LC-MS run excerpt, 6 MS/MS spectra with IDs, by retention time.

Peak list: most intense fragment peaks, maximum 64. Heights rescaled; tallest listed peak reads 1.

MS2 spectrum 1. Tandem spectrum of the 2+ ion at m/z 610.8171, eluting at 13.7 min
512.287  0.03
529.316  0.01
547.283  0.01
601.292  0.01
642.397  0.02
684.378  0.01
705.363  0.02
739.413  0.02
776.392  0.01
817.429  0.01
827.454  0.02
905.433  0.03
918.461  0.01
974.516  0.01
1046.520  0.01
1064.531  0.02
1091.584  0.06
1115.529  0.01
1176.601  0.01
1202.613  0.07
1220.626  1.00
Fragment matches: 1220.626 (precursor), 1091.584 (y9), 512.287 (y4-NH3), 642.397 (y5), 739.413 (y6-NH3), 1046.520 (b9), 529.316 (y4)
Possible identities:
  ETFSNLPRTR (confidence 90%)
Mods: none
Calculated monoisotopic mass: 1219.6309 Da
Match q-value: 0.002
Taxon: Homo sapiens
Order taken from the database: T2-N5, P7-T9

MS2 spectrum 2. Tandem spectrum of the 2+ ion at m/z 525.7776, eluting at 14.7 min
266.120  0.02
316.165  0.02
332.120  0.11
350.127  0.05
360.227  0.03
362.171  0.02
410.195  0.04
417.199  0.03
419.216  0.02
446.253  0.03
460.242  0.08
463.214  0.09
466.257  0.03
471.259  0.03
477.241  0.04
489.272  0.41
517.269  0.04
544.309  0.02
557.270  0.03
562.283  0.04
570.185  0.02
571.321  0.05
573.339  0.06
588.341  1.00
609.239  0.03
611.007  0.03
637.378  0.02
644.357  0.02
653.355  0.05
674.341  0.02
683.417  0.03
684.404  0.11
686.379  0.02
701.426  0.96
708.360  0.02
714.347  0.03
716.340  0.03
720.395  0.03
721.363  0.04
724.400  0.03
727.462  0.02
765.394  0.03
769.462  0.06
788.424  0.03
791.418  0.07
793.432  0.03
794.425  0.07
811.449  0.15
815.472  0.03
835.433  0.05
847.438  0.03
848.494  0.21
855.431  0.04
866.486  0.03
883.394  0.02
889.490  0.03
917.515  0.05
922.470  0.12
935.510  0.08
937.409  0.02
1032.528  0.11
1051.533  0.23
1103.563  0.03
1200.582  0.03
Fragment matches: 588.341 (y5), 701.426 (y6), 489.272 (y4), 848.494 (y7), 332.120 (b3-H2O), 684.404 (y6-NH3), 463.214 (b4), 935.510 (y8), 350.127 (b3), 917.515 (y8-H2O), 571.321 (y5-NH3), 562.283 (b5), 517.269 (precursor-NH3++), 683.417 (y6-H2O), 360.227 (y3), 471.259 (y4-H2O), 847.438 (b7)
Possible identities:
  DSFLVERGK (confidence 99%)
Mods: none
Calculated monoisotopic mass: 1049.5506 Da
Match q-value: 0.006
Taxon: Homo sapiens
Order taken from the database: G8-K9

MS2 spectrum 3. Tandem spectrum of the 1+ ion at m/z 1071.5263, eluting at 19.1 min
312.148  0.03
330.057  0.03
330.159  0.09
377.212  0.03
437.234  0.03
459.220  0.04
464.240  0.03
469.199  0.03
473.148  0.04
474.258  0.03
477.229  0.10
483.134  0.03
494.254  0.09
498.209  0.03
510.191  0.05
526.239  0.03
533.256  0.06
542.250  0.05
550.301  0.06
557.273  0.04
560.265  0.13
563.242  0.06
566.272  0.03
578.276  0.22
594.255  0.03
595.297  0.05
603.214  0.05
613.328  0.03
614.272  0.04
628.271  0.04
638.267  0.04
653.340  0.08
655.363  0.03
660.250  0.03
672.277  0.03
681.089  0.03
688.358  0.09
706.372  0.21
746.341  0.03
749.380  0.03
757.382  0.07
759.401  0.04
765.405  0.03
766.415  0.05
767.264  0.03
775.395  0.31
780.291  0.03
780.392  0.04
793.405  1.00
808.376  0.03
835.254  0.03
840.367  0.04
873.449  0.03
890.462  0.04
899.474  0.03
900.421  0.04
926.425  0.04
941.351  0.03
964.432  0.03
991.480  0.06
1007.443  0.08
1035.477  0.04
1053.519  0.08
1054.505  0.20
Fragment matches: 793.405 (b7), 775.395 (b7-H2O), 578.276 (b5), 706.372 (b6), 1054.505 (precursor-NH3), 560.265 (b5-H2O), 477.229 (b4), 494.254 (y4), 688.358 (b6-H2O), 330.159 (b3), 1053.519 (precursor-H2O), 595.297 (y5), 459.220 (b4-H2O), 890.462 (b8), 464.240 (int FTKS), 765.405 (a7), 873.449 (b8-NH3), 377.212 (int FTK)
Possible identities:
  ETVFTKSPY (confidence 99%)
Mods: none
Calculated monoisotopic mass: 1070.5284 Da
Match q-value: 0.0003
Taxon: Homo sapiens
Order taken from the database: E1-V3

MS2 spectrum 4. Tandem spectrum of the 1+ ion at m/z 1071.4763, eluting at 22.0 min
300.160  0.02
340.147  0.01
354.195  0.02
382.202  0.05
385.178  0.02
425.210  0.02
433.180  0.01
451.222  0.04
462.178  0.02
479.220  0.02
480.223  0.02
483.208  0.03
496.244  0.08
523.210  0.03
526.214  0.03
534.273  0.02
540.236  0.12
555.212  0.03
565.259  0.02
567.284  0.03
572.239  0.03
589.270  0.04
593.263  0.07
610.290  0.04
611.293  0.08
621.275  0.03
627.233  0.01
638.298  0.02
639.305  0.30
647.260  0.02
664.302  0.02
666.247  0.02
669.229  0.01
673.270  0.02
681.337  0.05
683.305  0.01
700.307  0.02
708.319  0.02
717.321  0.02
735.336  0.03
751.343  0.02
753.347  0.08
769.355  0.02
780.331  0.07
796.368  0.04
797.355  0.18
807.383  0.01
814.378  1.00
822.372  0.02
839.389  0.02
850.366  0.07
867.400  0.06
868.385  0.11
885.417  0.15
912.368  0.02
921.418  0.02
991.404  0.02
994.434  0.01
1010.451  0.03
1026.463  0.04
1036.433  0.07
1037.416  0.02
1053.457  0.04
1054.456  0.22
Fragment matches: 814.378 (y7), 639.305 (b7), 1054.456 (precursor-NH3), 797.355 (y7-NH3), 885.417 (y8), 540.236 (b6), 868.385 (y8-NH3), 496.244 (int PQGVN), 753.347 (b8), 850.366 (b9-NH3), 867.400 (b9), 382.202 (int PQGV), 610.290 (int PQGVNN), 1053.457 (precursor-H2O), 589.270 (y5), 483.208 (b5), 572.239 (y5-NH3), 523.210 (b6-NH3), 735.336 (b8-H2O), 717.321 (y6), 839.389 (a9), 700.307 (y6-NH3), 385.178 (int GVNN), 433.180 (y3)
Possible identities:
  DAAPQGVNNW (confidence 99%)
Mods: none
Calculated monoisotopic mass: 1070.4781 Da
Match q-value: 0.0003
Taxon: Homo sapiens
Order taken from the database: D1-A2

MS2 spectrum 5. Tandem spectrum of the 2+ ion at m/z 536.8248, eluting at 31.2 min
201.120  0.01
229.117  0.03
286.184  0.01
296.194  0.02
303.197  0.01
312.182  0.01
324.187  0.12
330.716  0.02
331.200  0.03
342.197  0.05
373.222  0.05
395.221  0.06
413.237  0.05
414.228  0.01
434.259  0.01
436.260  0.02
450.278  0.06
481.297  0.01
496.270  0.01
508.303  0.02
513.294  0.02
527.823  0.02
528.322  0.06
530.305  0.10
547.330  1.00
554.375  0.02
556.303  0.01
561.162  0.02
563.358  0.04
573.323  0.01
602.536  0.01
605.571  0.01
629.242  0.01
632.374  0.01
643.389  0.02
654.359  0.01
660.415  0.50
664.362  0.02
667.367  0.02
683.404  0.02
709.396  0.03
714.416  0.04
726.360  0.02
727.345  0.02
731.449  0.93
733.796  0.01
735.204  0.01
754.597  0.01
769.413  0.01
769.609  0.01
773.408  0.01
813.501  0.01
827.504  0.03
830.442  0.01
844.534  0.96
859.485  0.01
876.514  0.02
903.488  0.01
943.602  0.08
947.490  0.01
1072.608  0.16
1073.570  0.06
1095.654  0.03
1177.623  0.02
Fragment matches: 547.330 (y4), 844.534 (y7), 731.449 (y6), 660.415 (y5), 324.187 (b3-H2O), 530.305 (y4-NH3), 943.602 (y8), 395.221 (b4-H2O), 450.278 (y3), 342.197 (b3), 373.222 (int PFK), 413.237 (b4), 714.416 (y6-NH3), 827.504 (y7-NH3), 229.117 (b2), 527.823 (precursor-H2O++), 643.389 (y5-NH3), 508.303 (b5-H2O), 201.120 (a2), 286.184 (y2-NH3)
Possible identities:
  EVLALPFKR (confidence 99%)
Mods: none
Calculated monoisotopic mass: 1071.6441 Da
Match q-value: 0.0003
Taxon: Homo sapiens
Order taken from the database: F7-R9

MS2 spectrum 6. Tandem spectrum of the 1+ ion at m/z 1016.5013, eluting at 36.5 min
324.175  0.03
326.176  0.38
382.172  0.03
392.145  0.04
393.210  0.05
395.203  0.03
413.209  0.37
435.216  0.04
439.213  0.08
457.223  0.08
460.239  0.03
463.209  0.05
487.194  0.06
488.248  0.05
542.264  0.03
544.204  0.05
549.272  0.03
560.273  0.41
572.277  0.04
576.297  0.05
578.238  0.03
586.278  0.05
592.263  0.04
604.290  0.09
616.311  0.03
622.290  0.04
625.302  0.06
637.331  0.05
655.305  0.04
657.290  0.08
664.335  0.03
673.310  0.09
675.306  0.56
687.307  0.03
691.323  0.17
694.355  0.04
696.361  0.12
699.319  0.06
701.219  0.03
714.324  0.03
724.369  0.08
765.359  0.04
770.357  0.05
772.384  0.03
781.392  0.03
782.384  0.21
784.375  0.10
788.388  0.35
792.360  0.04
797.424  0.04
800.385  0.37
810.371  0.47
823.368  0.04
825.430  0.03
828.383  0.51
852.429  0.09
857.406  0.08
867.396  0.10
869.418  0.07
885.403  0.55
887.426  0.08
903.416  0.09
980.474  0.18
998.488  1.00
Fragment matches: 998.488 (precursor-H2O), 675.306 (y6), 885.403 (b8), 828.383 (b7), 810.371 (b7-H2O), 560.273 (y5), 326.176 (y3), 800.385 (a7), 413.209 (y4), 788.388 (y7), 691.323 (b6), 867.396 (b8-H2O), 673.310 (b6-H2O), 604.290 (b5), 457.223 (b4), 439.213 (b4-H2O), 657.290 (y6-H2O), 857.406 (a8), 487.194 (int DFSH), 463.209 (int IDFS), 586.278 (b5-H2O), 770.357 (y7-H2O), 576.297 (a5), 395.203 (y4-H2O), 542.264 (y5-H2O)
Possible identities:
  EVIDFSHGL (confidence 99%)
Mods: none
Calculated monoisotopic mass: 1015.4975 Da
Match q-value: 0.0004
Order taken from the database: E1-V2

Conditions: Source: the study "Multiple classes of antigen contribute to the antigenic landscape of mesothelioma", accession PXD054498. Derived from Homo sapiens. Experimental condition: material: pleural effusion cells; clinical group: epithelioid malignant pleural mesothelioma; extract: HLA class I peptides (W6/32 immunoprecipitation). Proteolytic digestion was not part of the sample preparation. Recorded on Bruker Daltonics timsTOF series.